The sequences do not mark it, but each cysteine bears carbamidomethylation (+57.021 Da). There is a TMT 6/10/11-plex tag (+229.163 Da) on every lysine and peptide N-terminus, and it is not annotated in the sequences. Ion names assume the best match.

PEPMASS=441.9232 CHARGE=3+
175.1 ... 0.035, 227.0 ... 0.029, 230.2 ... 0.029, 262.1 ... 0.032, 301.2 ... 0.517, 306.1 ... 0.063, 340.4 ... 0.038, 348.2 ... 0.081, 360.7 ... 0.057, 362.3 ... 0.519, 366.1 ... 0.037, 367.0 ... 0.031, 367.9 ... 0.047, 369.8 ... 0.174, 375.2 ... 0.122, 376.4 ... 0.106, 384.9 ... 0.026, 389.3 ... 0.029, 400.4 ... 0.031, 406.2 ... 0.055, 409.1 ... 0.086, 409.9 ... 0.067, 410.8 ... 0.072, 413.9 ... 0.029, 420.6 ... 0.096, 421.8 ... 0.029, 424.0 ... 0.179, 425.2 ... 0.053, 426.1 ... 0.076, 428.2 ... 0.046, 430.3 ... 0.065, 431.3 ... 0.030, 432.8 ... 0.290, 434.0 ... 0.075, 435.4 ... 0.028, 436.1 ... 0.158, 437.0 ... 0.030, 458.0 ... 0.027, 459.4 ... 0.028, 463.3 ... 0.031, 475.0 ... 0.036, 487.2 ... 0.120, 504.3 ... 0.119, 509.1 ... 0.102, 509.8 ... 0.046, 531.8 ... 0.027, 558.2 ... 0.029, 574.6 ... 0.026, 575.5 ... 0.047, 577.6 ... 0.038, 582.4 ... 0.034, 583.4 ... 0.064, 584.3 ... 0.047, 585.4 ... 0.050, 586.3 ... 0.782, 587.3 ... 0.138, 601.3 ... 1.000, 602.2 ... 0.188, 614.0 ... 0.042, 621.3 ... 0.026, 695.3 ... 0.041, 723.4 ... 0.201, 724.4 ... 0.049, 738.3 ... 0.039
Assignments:
mz,ion
175.1,y1 +R
262.1,y2 +S
375.2,y3 +L
504.3,y4 +E
601.3,y5 +P
301.2,y5(2+)
738.3,y6 +H
369.8,y6(2+)
487.2,b3 +SGI
586.3,b4 +V
723.4,b5 +H
362.3,b5(2+)
531.8,b8(2+) +PEL
436.1,p-H2O(3+)
587.3,b4 M+1
602.2,y5 M+1
724.4,b5 M+1
Best candidate: SGIVHPELSR 99%
PTMs: only the fixed ones; Elemental formula: C55[13C]4H99N16[15N]O17; Monoisotopic mass: 1322.7509 Da; Source protein: Very long-chain specific acyl-CoA dehydrogenase, mitochondrial (Acadvl, P45953); Organism: Rattus norvegicus; Specificity: one end was not made by the enzyme; Stretches of unproven order: S1-I3

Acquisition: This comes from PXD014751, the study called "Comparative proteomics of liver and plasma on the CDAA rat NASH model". The specimen is from Rattus norvegicus. Sample details: strain: Han Wistar (RjHan:WI); time: 12 weeks on diet; diet: CDAA and CSAA animals mixed in one TMT plex. The proteins had been digested by trypsin. Acquisition details: instrument Orbitrap Fusion Lumos, fragmentation CID. Fragment tolerance: 0.5 m/z.